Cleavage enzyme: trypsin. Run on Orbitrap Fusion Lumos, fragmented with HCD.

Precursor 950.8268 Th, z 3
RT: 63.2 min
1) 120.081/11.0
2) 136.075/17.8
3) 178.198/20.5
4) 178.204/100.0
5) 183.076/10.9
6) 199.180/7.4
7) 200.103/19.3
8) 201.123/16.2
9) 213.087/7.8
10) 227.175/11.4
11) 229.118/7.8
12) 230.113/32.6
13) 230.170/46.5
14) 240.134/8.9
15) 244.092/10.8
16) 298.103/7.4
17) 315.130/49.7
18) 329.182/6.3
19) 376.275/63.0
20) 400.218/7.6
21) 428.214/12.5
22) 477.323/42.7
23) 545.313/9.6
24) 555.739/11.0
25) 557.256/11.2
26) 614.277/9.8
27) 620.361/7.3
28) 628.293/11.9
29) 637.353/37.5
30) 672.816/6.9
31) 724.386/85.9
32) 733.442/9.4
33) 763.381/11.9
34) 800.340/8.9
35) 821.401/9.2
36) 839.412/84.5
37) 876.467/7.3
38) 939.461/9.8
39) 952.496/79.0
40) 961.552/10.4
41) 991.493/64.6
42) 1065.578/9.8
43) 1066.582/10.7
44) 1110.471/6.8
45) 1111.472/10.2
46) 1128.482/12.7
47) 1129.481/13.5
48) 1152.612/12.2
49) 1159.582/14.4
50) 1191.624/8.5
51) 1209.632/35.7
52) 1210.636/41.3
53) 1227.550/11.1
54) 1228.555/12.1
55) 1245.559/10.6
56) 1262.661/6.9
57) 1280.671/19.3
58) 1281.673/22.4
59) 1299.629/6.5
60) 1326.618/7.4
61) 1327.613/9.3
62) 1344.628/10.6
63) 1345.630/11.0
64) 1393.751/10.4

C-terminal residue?
Lysine, i.e. K.

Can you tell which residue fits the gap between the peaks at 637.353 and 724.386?
The spacing of 87.033 matches serine (S), whose residue mass is 87.032.

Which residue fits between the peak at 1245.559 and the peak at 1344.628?
Observed difference: 99.069. Matching residue: valine (V). Residue mass: 99.068.

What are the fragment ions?
b2-NH3 (183.08), int. II-CO (199.18), b2 (200.10), int. SL (201.12), int. II (227.18), int. DI (229.12), whole tag (230.17), int. QD (244.09), b3-NH3 (298.10), b3 (315.13), int. IAGS (329.18), y1 (376.28), a4 (400.22), b4 (428.21), y2 (477.32), b5 (557.26), b6 (628.29), y3 (637.35), y4 (724.39), b8 (800.34), y5-H2O (821.40), y5 (839.41), y6 (952.50), y7 (1065.58), y7 isotope (1066.58), b12-H2O (1128.48), b12-H2O isotope (1129.48), y8 (1152.61), y9-H2O (1191.62), y9 (1209.63), y9 isotope (1210.64), b13-H2O (1227.55), b13-H2O isotope (1228.56), b13 (1245.56), y10-H2O (1262.66), y10 (1280.67), y10 isotope (1281.67), b14-H2O (1326.62), b14-H2O isotope (1327.61), b14 (1344.63), b14 isotope (1345.63), y11 (1393.75)

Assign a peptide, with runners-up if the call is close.
AQDIEAGDGTTSVVIIAGSLLDSC[Carbamidomethyl]TK[TMT6plex] (prob. 99%)

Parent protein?
T-complex protein 1 subunit delta (Cct4, P80315), residues 97 to 122.

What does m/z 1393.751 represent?
m/z 1393.751, ion y11, the last 11 residues (IAGSLLDSCTK), charge 1+.